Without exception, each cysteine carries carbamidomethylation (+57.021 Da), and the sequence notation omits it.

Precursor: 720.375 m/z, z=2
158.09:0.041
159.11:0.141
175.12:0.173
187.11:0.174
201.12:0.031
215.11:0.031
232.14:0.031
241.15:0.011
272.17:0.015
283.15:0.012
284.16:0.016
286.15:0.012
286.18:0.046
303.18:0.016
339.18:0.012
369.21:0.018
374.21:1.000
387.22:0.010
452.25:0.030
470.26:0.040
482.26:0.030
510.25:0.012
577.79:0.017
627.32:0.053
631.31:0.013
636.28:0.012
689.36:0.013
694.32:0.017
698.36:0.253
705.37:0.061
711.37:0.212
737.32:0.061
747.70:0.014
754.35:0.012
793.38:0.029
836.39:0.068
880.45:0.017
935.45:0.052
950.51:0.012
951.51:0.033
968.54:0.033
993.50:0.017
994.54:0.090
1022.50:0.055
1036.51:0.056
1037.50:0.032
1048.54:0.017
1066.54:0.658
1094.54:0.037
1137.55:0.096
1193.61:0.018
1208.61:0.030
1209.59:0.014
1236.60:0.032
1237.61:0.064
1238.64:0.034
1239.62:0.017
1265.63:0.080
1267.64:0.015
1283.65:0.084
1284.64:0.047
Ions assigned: no assignments
Possible sequences: no reliable match
Observed mass: 1438.735 Da

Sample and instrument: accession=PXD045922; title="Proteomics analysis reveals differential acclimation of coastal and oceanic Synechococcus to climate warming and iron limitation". The peptides come from proteins digested with trypsin. What were the spectra measured on? Q Exactive.